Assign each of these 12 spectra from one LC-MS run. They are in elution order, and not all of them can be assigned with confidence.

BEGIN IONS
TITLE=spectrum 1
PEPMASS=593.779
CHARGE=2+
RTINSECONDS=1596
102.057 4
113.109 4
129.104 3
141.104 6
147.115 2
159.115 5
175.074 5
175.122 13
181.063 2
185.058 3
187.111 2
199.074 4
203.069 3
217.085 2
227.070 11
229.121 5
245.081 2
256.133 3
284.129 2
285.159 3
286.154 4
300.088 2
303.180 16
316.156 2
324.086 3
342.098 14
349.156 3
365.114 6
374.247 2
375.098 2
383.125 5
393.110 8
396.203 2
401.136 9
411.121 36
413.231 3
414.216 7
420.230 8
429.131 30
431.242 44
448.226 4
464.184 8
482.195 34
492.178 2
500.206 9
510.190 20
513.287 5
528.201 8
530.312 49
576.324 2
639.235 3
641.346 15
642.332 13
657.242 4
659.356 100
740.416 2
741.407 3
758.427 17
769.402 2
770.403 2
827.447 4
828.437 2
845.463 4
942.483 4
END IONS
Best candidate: EDD(-h2o)SVEVQQR
Confidence in the match: fairly high, 85%
Monoisotopic mass: 1185.5262 Da
Precursor neutral mass: 1185.543 Da
Assigned peaks: {"102.057": "a1", "159.115": "internal SV-CO", "175.122": "y1", "185.058": "internal D(-h2o)S", "187.111": "internal SV", "217.085": "a2", "227.070": "b2-H2O", "229.121": "internal VE", "245.081": "b2", "284.129": "internal D(-h2o)SV", "286.154": "y2-NH3", "300.088": "internal DD(-h2o)S", "303.180": "y2", "316.156": "internal SVE", "324.086": "b3-H2O", "342.098": "b3", "401.136": "a4", "411.121": "b4-H2O", "413.231": "y3-H2O", "414.216": "y3-NH3", "429.131": "b4", "431.242": "y3", "500.206": "a5", "510.190": "b5-H2O", "513.287": "y4-NH3", "528.201": "b5", "530.312": "y4", "639.235": "b6-H2O", "641.346": "y5-H2O", "642.332": "y5-NH3", "657.242": "b6", "659.356": "y5", "740.416": "y6-H2O", "758.427": "y6", "827.447": "y7-H2O", "828.437": "y7-NH3", "845.463": "y7", "942.483": "y8"}

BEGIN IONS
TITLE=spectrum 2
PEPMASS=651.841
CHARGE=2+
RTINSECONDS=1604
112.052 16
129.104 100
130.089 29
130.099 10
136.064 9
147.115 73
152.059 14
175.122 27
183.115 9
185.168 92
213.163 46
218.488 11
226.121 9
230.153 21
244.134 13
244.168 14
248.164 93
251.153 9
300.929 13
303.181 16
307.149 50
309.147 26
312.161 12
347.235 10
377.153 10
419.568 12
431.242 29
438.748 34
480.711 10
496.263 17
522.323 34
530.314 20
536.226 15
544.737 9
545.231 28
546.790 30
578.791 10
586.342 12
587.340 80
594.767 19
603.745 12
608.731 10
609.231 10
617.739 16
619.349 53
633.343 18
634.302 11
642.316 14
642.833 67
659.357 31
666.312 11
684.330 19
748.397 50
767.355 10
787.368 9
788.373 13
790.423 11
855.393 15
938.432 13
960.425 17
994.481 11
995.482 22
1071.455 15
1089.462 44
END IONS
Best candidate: E(-h2o)VTDKEGNTVTK
Confidence in the match: medium, 75%
Lower-ranked matches: EVT(-h2o)DKEGNTVTK - very low, 5%
Precursor neutral mass: 1301.667 Da
Assigned peaks (top candidate): {"129.104": "y1-H2O", "130.089": "y1-NH3", "147.115": "y1", "183.115": "a2", "230.153": "y2-H2O", "248.164": "y2", "312.161": "b3", "347.235": "y3", "438.748": "y8++", "496.263": "y9++", "546.790": "y10++", "578.791": "b11++", "619.349": "y6", "642.833": "p-H2O++", "666.312": "b6-H2O", "684.330": "b6", "748.397": "y7", "855.393": "b8", "938.432": "b9-H2O"}

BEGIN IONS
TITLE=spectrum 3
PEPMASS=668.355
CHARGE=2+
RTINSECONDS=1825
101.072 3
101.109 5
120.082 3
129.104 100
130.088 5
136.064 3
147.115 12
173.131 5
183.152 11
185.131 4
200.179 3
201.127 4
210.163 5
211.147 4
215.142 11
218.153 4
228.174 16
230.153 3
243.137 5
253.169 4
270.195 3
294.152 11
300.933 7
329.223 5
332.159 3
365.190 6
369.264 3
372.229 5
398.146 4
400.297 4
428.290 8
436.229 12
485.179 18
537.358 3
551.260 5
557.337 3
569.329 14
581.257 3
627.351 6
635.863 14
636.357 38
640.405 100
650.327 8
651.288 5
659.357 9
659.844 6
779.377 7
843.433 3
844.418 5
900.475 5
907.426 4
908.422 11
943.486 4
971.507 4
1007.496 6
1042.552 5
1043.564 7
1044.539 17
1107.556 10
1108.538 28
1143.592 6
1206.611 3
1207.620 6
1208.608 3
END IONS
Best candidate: KVTVEEVN(deam)AAM(ox)K
Confidence in the match: high, 99%
Monoisotopic mass: 1334.6752 Da
Precursor neutral mass: 1334.695 Da
Assigned peaks: {"101.109": "a1", "129.104": "y1-H2O", "130.088": "y1-NH3", "147.115": "y1", "200.179": "a2", "210.163": "b2-H2O", "211.147": "b2-NH3", "228.174": "b2", "230.153": "y2-CH4SO", "294.152": "y2", "329.223": "b3", "365.190": "y3", "372.229": "y4-CH4SO", "400.297": "a4", "428.290": "b4", "436.229": "y4", "551.260": "y5", "557.337": "b5", "636.357": "p-CH4SO++", "650.327": "y6", "659.844": "p-NH3++", "779.377": "y7", "844.418": "y8-CH4SO", "900.475": "b8", "908.422": "y8", "943.486": "y9-CH4SO", "1042.552": "b10", "1044.539": "y10-CH4SO", "1108.538": "y10"}

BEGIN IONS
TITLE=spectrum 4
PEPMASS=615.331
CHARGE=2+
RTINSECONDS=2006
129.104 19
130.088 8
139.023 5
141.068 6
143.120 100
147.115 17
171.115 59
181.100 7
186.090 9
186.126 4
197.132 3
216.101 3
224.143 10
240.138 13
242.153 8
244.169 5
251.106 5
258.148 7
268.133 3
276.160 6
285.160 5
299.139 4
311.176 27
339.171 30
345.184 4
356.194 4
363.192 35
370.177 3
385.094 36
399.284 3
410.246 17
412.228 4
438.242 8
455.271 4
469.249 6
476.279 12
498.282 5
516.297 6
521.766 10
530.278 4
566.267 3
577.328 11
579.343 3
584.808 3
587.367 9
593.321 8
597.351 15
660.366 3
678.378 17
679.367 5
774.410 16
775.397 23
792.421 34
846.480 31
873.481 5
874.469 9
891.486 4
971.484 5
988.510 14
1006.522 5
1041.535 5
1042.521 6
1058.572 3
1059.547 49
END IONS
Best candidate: AVAN(-nh3)VNTTISEK
Confidence in the match: medium, 75%
Precursor neutral mass: 1228.647 Da
Assigned peaks: {"129.104": "y1-H2O", "130.088": "y1-NH3", "143.120": "a2", "147.115": "y1", "171.115": "b2", "216.101": "internal NT", "224.143": "b3-H2O", "242.153": "b3", "258.148": "y2-H2O", "268.133": "internal VAN(-nh3)", "276.160": "y2", "311.176": "a4", "339.171": "b4", "345.184": "y3-H2O", "363.192": "y3", "410.246": "a5", "438.242": "b5", "476.279": "y4", "521.766": "y10-NH3++", "530.278": "y10++", "577.328": "y5", "660.366": "y6-H2O", "678.378": "y6", "774.410": "y7-H2O", "775.397": "y7-NH3", "792.421": "y7", "873.481": "y8-H2O", "874.469": "y8-NH3", "891.486": "y8", "971.484": "y9-NH3", "988.510": "y9", "1041.535": "y10-H2O", "1042.521": "y10-NH3", "1059.547": "y10"}

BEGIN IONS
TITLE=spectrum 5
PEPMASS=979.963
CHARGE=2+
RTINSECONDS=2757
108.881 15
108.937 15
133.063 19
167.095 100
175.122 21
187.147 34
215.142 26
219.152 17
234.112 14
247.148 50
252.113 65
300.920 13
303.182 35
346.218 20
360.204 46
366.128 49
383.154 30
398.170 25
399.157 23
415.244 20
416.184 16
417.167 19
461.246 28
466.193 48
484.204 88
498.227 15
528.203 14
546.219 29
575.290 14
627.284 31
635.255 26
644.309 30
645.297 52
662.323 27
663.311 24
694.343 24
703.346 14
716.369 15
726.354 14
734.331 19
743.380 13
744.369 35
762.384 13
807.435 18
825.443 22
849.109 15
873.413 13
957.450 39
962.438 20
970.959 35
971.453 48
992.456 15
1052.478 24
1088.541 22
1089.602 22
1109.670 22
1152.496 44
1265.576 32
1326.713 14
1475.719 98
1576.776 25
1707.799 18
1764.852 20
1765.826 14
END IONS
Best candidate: (cam)-HGMTPIIC(cam)C(cam)GETLEQR
Confidence in the match: low, 45%
Lower-ranked matches: H(cam)GMTPIIC(cam)C(cam)GETLEQR - very low, 25%
Precursor neutral mass: 1957.911 Da
Assigned peaks (top candidate): {"167.095": "a1", "175.122": "y1", "252.113": "b2", "303.182": "y2", "383.154": "b3", "466.193": "b4-H2O", "484.204": "b4", "694.343": "b6", "807.435": "b7", "970.959": "p-H2O++", "971.453": "p-NH3++", "992.456": "y8", "1152.496": "y9", "1265.576": "y10", "1475.719": "y12", "1576.776": "y13", "1707.799": "y14"}

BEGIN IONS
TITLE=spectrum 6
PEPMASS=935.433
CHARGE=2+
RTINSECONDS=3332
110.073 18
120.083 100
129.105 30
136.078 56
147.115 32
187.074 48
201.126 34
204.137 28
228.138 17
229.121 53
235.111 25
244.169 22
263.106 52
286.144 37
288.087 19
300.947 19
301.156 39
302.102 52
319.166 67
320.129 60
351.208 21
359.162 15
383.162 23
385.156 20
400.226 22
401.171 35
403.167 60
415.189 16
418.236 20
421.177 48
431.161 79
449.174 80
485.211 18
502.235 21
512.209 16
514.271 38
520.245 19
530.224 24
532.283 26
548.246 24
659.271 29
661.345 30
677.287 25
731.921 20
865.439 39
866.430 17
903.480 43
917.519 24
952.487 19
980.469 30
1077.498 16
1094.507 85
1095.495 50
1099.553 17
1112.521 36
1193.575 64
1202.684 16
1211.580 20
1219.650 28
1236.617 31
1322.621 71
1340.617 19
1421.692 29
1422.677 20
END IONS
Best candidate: FDGEVEVNDGFFNVN(-nh3)GK
Confidence in the match: medium, 75%
Precursor neutral mass: 1868.851 Da
Assigned peaks: {"120.083": "imm F", "129.105": "y1-H2O", "147.115": "y1", "187.074": "internal GE", "201.126": "internal EV-CO", "204.137": "y2", "229.121": "internal EV", "235.111": "a2", "263.106": "b2", "286.144": "internal GEV", "301.156": "y3", "302.102": "internal DGE", "320.129": "b3", "400.226": "y4", "401.171": "internal DGEV", "415.189": "internal GEVE", "421.177": "a4", "431.161": "b4-H2O", "449.174": "b4", "514.271": "y5", "520.245": "a5", "548.246": "b5", "659.271": "b6-H2O", "661.345": "y6", "677.287": "b6", "865.439": "y8", "980.469": "y9", "1094.507": "y10", "1193.575": "y11", "1322.621": "y12", "1421.692": "y13"}

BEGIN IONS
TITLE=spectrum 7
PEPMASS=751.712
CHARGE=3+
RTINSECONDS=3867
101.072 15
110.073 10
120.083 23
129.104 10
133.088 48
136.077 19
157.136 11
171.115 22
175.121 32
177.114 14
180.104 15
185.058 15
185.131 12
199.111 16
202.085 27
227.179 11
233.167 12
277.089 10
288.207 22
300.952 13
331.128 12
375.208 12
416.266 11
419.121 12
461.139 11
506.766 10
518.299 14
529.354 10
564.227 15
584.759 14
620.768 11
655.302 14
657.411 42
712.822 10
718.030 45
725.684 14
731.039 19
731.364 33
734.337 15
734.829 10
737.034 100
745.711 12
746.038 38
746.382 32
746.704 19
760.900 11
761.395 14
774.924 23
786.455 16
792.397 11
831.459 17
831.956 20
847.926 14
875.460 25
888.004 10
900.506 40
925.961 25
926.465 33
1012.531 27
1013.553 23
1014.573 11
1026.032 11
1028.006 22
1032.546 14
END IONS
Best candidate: TPGFSGADLENLLNEGALVAAR with a calcium ion in place of two protons (+37.947 Da) (unlocalised)
Confidence in the match: low, 40%
Precursor neutral mass: 2252.114 Da
Assigned peaks: {"120.083": "imm F", "171.115": "a2", "175.121": "y1", "199.111": "b2", "331.128": "internal SGAD", "416.266": "y4", "529.354": "y5", "657.411": "y7", "718.030": "y21+++", "745.711": "p-H2O+++", "746.038": "p-NH3+++", "760.900": "y14++", "786.455": "y8", "900.506": "y9", "925.961": "y18++", "926.465": "y18++ isotope", "1028.006": "y20++"}

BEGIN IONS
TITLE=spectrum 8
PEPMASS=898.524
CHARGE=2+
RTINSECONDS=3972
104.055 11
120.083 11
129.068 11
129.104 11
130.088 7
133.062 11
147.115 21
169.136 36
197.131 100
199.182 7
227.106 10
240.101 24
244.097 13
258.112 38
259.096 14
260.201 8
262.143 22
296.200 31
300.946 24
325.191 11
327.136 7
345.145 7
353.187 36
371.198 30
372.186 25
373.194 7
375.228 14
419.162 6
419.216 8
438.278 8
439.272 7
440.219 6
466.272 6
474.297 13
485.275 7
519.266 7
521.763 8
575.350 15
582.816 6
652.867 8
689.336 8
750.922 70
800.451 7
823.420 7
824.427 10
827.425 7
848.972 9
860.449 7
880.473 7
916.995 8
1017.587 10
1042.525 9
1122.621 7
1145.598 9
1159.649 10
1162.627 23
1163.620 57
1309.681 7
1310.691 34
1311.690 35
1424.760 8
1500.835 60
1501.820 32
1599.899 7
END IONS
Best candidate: VPVPTGS(fo)LTELVTVLDK
Confidence in the match: medium, 65%
Lower-ranked matches: VPVPT(fo)GSLTELVTVLDK - very low, 20%
Precursor neutral mass: 1795.033 Da
Assigned peaks (top candidate): {"129.104": "y1-H2O", "130.088": "y1-NH3", "147.115": "y1", "169.136": "a2", "197.131": "b2", "262.143": "y2", "296.200": "b3", "375.228": "y3", "474.297": "y4", "575.350": "y5", "750.922": "y14++", "800.451": "y15++", "848.972": "y16++", "880.473": "b9", "1017.587": "y9", "1122.621": "b11", "1500.835": "y14", "1599.899": "y15"}

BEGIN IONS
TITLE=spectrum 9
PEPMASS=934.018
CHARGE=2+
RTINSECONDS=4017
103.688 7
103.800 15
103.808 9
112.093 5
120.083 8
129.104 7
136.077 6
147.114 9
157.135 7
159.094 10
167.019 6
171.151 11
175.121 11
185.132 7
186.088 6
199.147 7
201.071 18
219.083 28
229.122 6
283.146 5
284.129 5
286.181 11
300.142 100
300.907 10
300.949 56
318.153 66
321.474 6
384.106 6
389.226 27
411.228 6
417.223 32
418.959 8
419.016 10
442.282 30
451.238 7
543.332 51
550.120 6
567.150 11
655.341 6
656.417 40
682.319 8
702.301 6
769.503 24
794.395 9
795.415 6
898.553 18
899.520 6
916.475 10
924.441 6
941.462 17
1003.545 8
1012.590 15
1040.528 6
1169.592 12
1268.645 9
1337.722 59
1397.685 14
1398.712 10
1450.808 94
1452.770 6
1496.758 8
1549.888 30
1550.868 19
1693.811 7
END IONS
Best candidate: MSVVIN(-nh3)DLNEIITGPLR
Confidence in the match: medium, 70%
Precursor neutral mass: 1866.021 Da
Assigned peaks: {"171.151": "internal VV-CO", "175.121": "y1", "199.147": "internal VV", "201.071": "b2-H2O", "219.083": "b2", "229.122": "internal DL", "286.181": "internal SVV", "300.142": "b3-H2O", "318.153": "b3", "389.226": "a4", "417.223": "b4", "442.282": "y4", "543.332": "y5", "656.417": "y6", "769.503": "y7", "898.553": "y8", "1012.590": "y9", "1337.722": "y12", "1450.808": "y13", "1549.888": "y14"}

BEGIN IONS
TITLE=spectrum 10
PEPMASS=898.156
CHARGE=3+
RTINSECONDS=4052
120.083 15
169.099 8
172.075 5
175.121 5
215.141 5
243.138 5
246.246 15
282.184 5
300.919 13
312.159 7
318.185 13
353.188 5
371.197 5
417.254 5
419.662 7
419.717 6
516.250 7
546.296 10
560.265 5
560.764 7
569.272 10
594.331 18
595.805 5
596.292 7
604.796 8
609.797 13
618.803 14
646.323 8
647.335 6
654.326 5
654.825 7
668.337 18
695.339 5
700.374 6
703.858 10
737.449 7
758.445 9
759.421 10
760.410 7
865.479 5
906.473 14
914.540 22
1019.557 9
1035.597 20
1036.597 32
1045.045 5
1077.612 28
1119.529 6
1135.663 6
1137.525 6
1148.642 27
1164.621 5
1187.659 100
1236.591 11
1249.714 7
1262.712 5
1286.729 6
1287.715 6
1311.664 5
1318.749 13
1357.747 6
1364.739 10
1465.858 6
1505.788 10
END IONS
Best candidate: GNVPSHTEIDSVVAVPALFLQEVS(fo)R
Confidence in the match: very low, 35%
Precursor neutral mass: 2691.446 Da
Assigned peaks: {"120.083": "imm F", "169.099": "internal PA", "172.075": "b2", "175.121": "y1", "215.141": "internal EI-CO", "243.138": "internal EI", "282.184": "internal PAL", "371.197": "y6-H2O++", "560.265": "b11-H2O++", "560.764": "b11-NH3++", "569.272": "b11++", "594.331": "y10++", "609.797": "b12-H2O++", "618.803": "b12++", "646.323": "y5", "668.337": "b13++", "695.339": "b14-NH3++", "703.858": "b14++", "759.421": "y6", "906.473": "y7", "1019.557": "y8", "1119.529": "b11-H2O", "1137.525": "b11", "1187.659": "y10", "1236.591": "b12", "1286.729": "y11", "1357.747": "y12", "1505.788": "b15"}

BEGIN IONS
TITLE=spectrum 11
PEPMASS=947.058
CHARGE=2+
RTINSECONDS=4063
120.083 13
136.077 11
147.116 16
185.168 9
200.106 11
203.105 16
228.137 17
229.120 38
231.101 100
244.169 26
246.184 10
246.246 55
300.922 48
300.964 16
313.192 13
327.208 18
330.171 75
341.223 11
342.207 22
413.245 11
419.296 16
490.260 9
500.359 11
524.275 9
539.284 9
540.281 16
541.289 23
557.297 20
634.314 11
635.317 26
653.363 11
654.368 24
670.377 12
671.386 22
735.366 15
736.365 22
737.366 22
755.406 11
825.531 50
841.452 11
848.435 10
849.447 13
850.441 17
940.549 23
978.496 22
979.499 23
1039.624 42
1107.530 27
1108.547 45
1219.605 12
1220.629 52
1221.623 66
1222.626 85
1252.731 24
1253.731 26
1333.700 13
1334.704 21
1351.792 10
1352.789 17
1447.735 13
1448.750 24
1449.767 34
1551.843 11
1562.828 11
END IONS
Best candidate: VEIAQVN(deam)VVDPLDVLIR
Confidence in the match: fairly high, 85%
Lower-ranked matches: VEIAQVNVVDPLDVLIR as its M+1 isotope - very low, 5%
Monoisotopic mass: 1892.0619 Da
Precursor neutral mass: 1892.101 Da
Assigned peaks (top candidate): {"229.120": "b2", "342.207": "b3", "413.245": "b4", "500.359": "y4", "524.275": "b5-NH3", "541.289": "b5", "755.406": "b7", "825.531": "y7", "940.549": "y8", "1039.624": "y9", "1253.731": "y11", "1352.789": "y12", "1551.843": "y14"}

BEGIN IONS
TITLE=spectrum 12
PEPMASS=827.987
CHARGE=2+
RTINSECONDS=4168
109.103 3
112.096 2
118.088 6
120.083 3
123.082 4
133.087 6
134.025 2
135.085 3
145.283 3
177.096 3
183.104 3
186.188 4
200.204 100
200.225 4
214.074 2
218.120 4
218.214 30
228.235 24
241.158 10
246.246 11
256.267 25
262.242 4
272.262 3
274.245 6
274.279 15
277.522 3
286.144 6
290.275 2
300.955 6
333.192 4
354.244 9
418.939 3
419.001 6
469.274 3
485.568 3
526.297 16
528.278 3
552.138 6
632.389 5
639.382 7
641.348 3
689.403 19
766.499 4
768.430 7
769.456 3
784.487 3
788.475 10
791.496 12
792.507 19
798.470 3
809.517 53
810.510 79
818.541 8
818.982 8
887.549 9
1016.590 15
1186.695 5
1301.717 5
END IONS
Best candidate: (fo)-LVLDGIEVVGSLVGTR
Confidence in the match: fairly high, 90%
Monoisotopic mass: 1653.9301 Da
Precursor neutral mass: 1653.959 Da
Assigned peaks: {"241.158": "b2", "333.192": "y3", "354.244": "b3", "469.274": "b4", "526.297": "b5", "632.389": "y6", "639.382": "b6", "689.403": "y7", "768.430": "b7", "788.475": "y8", "818.982": "p-H2O++", "887.549": "y9", "1016.590": "y10", "1186.695": "y12", "1301.717": "y13"}

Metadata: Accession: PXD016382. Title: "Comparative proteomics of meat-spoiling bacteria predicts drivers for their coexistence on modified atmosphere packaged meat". Sample details: material: bacterial cells; medium: meat simulation medium; time: exponential growth phase. For digestion, trypsin was used. Tandem mass spectra were obtained on Q Exactive HF-X by means of HCD fragmentation.